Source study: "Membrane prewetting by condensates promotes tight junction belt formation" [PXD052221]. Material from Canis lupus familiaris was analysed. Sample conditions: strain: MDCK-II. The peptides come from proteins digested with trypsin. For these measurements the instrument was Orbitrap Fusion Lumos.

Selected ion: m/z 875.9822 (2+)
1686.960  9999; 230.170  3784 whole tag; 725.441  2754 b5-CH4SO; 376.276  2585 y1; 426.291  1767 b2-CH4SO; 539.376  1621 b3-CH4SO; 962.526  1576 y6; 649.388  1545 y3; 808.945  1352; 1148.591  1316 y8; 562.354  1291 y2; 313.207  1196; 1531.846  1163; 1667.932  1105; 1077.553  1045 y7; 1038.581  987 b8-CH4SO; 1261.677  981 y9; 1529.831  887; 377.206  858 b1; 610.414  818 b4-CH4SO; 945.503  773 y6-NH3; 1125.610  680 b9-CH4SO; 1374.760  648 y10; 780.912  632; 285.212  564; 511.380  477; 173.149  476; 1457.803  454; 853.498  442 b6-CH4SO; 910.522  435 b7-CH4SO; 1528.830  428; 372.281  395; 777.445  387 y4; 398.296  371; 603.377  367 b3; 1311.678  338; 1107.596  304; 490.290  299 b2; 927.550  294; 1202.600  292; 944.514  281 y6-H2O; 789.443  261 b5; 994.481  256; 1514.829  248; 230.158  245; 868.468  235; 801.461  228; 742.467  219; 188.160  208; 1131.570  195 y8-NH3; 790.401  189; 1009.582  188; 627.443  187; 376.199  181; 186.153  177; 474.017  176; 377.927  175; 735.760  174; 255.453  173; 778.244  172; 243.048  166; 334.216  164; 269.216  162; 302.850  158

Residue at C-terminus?
K, that is, lysine.

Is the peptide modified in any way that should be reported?
Yes. Present: a TMT 6/10/11-plex tag on the N-terminus, oxidation on M1 and a TMT 6/10/11-plex tag on K11.

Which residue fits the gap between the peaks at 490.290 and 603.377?
That is a gap of 113.087, so it matches leucine or isoleucine (L/I) (residue mass 113.084).

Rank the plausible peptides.
[TMT6plex]-M[Oxidation]LLADQGQSWK[TMT6plex] [99%]

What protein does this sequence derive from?
Glutathione S-transferase (A0A8C0NVB3), residues 41 to 51 (other genes whose proteins hold it: 16).

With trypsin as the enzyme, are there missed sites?
None present.